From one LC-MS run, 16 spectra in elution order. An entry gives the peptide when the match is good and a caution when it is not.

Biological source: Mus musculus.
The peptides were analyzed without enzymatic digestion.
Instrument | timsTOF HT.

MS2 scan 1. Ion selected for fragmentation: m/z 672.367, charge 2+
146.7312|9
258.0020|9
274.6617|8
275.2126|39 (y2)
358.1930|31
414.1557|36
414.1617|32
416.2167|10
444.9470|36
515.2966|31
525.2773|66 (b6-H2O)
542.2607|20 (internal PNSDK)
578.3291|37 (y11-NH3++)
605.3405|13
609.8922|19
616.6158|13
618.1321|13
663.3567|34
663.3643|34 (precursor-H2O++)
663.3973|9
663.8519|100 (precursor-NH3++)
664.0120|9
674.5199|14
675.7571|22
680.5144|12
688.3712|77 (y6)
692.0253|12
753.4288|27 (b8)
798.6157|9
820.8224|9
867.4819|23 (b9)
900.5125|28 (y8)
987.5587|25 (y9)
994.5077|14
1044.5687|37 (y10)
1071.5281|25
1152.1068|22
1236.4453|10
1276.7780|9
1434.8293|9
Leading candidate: NGKGSVLPNSDKK - 0.99
Modifications: none | Formula: C56H98N18O20 | Bonds covered: 7 of 12 | Protein's organism: Mus musculus | Measured neutral mass: 1342.719 Da

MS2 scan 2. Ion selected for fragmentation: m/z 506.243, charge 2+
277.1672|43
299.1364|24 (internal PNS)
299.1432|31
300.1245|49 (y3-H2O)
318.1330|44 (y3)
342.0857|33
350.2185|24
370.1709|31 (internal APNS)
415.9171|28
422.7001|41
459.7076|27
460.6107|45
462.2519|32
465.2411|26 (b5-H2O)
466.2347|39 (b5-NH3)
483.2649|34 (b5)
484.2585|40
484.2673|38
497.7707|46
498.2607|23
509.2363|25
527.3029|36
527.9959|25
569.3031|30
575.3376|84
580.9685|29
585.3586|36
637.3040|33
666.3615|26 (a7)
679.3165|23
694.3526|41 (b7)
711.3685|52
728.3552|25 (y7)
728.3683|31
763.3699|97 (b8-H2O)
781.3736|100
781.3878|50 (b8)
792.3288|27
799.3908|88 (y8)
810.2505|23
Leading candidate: DPAKAPNSPD - 0.99
Modifications: none | Formula: C42H66N12O17 | Bonds covered: 5 of 9 | Protein's organism: Mus musculus | Measured neutral mass: 1010.471 Da

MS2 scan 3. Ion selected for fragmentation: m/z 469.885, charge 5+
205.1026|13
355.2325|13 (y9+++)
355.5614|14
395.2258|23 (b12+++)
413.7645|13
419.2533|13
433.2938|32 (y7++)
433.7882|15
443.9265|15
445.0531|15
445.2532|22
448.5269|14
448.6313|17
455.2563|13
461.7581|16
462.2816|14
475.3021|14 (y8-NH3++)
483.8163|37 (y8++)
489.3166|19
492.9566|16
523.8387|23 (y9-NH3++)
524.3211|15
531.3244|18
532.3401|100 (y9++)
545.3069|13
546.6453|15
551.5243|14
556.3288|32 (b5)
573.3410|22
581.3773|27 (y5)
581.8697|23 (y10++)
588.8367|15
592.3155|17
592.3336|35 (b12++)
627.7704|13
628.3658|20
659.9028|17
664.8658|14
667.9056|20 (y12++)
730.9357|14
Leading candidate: ARAEKKAAGKGDVPTKRPPVLR - 0.90
Modifications: none | Formula: C102H181N35O28 | Bonds covered: 7 of 21 | Protein's organism: Mus musculus | Measured neutral mass: 2344.389 Da

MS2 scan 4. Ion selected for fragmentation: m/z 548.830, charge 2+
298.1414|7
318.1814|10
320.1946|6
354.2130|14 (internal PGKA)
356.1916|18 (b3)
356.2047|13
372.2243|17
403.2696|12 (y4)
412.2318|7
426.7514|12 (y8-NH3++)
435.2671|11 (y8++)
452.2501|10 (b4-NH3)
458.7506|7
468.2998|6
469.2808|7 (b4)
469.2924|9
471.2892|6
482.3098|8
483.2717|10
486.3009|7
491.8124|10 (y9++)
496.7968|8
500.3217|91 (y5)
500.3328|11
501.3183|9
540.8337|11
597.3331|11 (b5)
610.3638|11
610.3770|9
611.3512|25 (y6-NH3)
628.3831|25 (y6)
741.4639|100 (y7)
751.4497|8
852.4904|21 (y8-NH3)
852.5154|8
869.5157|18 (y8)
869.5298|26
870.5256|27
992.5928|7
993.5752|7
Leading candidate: NLQLQPGKAK - 0.90
Modifications: none | Formula: C48H85N15O14 | Bonds covered: 6 of 9 | Measured neutral mass: 1095.645 Da

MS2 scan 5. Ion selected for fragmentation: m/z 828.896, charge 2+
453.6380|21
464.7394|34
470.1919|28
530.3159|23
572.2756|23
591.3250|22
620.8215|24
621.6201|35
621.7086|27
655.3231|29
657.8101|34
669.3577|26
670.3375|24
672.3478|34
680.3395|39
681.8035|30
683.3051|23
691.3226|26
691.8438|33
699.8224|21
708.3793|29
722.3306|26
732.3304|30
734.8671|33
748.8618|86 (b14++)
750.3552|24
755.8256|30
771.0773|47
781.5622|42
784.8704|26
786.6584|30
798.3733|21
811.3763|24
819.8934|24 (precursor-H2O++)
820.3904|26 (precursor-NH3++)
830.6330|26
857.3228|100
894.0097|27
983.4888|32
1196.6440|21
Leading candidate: HQSTITVNEEGTQAAA - 0.60
Measured neutral mass: 1655.777 Da

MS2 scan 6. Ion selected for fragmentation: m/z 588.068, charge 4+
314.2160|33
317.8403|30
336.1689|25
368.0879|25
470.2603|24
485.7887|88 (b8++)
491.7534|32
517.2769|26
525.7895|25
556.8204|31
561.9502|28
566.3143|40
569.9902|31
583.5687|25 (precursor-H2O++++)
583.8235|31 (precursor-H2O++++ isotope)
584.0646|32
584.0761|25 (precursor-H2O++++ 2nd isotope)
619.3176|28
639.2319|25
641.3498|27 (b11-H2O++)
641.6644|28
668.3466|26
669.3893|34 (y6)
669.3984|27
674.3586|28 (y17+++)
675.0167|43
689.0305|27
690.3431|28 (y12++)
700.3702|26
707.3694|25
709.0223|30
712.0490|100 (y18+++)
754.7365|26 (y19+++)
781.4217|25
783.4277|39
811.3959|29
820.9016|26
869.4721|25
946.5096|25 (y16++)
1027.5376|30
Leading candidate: SKLEKQQKDLTEDHSSLLLH - 0.90
Modifications: none | Formula: C101H169N29O35 | Bonds covered: 6 of 19 | Protein's organism: Mus musculus | Measured neutral mass: 2348.243 Da

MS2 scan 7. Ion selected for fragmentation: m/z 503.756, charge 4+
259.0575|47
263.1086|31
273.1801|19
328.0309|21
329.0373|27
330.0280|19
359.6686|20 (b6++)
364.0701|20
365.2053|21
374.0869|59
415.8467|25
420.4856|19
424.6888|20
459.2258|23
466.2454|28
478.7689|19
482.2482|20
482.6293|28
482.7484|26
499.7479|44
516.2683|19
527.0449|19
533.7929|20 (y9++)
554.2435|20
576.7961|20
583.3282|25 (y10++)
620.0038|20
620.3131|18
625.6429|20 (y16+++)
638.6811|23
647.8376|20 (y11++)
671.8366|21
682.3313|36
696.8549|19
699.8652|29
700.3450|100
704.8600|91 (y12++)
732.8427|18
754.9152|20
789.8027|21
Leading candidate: HESIHNEVVDRLRSAYS - 0.90
Modifications: none | Formula: C85H134N28O29 | Bonds covered: 5 of 16 | Protein's organism: Mus musculus | Measured neutral mass: 2010.995 Da

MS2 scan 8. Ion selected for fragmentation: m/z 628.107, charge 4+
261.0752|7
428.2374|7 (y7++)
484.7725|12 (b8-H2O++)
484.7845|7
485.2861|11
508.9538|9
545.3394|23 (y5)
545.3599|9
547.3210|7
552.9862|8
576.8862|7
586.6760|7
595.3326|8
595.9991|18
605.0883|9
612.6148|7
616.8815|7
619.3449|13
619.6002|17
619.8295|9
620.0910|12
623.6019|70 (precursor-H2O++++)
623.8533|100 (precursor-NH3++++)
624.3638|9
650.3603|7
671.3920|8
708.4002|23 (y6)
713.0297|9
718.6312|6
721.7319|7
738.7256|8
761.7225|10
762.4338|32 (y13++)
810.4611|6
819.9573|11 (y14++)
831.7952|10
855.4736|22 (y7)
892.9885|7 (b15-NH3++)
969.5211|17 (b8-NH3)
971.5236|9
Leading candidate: QTMLRIKDPKKSLDFYTRVLG - 0.90
Modifications: none | Formula: C113H189N31O31S | Bonds covered: 5 of 20 | Protein's organism: Mus musculus | Measured neutral mass: 2508.399 Da

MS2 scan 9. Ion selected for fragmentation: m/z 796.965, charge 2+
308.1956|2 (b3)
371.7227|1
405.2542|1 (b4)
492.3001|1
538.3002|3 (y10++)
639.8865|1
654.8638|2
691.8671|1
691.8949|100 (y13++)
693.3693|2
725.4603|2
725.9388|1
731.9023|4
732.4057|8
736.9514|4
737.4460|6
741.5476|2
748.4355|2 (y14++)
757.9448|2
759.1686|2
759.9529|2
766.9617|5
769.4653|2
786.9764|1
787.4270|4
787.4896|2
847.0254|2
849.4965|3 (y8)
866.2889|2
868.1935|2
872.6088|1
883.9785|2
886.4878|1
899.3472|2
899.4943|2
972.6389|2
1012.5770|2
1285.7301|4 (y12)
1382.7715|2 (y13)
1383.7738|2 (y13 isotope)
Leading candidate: PLPPLPEYGGKVRLG - 0.90
Modifications: none | Formula: C75H121N19O19 | Bonds covered: 6 of 14 | Protein's organism: Mus musculus | Measured neutral mass: 1591.915 Da

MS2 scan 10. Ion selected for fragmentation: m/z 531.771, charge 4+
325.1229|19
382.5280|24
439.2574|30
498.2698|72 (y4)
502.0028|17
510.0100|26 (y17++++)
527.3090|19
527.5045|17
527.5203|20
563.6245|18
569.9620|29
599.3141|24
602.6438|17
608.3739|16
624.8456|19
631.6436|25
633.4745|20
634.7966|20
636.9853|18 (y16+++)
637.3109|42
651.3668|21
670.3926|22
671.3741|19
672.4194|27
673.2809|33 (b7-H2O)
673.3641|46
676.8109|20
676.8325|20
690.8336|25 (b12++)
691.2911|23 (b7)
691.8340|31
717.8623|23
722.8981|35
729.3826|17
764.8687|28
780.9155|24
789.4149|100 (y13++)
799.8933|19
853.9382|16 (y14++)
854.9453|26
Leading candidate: SKDSEGSWFRSLFVHKVD - 0.90
Modifications: none | Formula: C96H142N26O29 | Bonds covered: 7 of 17 | Protein's organism: Mus musculus | Measured neutral mass: 2123.055 Da

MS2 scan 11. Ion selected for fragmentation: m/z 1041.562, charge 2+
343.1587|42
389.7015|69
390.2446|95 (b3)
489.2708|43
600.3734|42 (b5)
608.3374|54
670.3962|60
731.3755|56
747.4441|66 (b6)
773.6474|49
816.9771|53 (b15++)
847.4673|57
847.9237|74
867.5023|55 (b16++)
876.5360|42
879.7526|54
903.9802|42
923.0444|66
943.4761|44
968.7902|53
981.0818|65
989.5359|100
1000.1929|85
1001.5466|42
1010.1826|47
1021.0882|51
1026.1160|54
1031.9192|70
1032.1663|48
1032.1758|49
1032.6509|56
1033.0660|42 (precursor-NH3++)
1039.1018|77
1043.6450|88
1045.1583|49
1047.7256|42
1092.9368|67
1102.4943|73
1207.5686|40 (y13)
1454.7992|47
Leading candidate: LYLPLFKPSASTSKVTAGDS - 0.90
Modifications: none | Formula: C95H152N22O30 | Bonds covered: 6 of 19 | Protein's organism: Mus musculus | Measured neutral mass: 2081.109 Da

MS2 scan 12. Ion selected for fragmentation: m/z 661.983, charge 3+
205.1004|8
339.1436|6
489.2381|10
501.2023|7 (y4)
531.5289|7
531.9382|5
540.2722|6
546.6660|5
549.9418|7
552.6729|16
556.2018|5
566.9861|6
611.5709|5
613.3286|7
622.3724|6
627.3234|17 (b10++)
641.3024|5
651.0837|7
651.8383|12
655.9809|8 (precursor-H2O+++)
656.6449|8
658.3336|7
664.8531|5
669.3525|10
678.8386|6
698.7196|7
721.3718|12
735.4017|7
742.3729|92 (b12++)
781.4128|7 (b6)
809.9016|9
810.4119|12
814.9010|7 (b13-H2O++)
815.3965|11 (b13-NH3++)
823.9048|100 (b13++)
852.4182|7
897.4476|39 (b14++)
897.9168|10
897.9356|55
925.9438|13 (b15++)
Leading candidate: [Gln->pyro-Glu]-QFRKTHPDIFTEYFGD - 0.90
Modifications: cyclisation to pyroglutamate on the N-terminus | Formula: C93H126N22O27 | Bonds covered: 6 of 15 | Protein's organism: Mus musculus | Measured neutral mass: 1982.927 Da

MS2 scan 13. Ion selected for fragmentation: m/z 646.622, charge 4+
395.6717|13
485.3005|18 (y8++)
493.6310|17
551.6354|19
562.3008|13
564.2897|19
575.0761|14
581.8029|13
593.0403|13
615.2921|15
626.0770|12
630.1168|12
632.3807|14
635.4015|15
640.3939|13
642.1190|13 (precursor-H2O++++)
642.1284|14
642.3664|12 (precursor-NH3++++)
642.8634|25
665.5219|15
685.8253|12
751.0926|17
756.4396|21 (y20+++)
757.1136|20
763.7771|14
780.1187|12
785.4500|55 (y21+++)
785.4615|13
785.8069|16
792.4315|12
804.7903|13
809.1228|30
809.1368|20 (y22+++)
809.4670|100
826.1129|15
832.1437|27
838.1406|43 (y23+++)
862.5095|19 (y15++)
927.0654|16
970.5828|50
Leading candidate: ASASSTNLKDVLSNLIPKEQARIK - 0.90
Modifications: none | Formula: C111H195N33O37 | Bonds covered: 6 of 23 | Protein's organism: Mus musculus | Measured neutral mass: 2582.459 Da

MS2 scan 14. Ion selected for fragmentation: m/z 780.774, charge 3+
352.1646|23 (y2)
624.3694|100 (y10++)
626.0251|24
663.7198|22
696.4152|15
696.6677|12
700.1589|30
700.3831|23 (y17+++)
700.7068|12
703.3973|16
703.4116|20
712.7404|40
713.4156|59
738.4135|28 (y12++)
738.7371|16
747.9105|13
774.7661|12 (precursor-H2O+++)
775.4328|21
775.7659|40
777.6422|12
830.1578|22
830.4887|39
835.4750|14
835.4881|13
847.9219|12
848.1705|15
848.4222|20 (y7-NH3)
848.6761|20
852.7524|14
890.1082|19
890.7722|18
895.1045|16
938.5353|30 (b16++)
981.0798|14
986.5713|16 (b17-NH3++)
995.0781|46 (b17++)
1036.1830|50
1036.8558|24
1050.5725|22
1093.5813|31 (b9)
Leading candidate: KILQNHMLDLRIANSKLFW - 0.60
Measured neutral mass: 2339.300 Da

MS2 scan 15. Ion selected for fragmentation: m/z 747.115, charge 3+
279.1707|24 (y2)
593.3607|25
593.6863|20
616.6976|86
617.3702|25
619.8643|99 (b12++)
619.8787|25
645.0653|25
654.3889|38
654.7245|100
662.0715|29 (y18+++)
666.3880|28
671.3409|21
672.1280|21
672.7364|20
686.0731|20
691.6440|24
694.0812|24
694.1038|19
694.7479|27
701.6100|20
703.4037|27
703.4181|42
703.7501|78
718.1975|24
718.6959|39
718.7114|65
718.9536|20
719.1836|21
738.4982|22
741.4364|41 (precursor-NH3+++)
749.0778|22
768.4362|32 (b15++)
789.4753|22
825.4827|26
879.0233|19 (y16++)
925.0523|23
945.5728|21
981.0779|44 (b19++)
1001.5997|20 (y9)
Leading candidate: [Acetyl]-AAAKVALTKRADPAELKAIFL - 0.60
Measured neutral mass: 2238.323 Da

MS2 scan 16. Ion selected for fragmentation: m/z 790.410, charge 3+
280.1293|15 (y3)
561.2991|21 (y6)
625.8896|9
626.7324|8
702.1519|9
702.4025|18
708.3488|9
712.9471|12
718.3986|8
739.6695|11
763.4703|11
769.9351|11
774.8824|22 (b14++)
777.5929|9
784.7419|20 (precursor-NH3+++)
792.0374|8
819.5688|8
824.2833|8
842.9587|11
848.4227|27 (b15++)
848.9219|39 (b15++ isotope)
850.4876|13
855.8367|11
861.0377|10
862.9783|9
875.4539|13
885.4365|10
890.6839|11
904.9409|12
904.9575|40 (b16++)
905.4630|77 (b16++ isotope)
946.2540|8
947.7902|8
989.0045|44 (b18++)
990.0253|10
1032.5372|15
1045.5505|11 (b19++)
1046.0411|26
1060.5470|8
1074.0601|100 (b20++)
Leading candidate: [Acetyl]-MNSVSPRVVLNDGHFIPALGFG - 0.90
Modifications: acetylation on the N-terminus | Formula: C107H165N29O30S | Bonds covered: 6 of 21 | Protein's organism: Mus musculus | Measured neutral mass: 2368.208 Da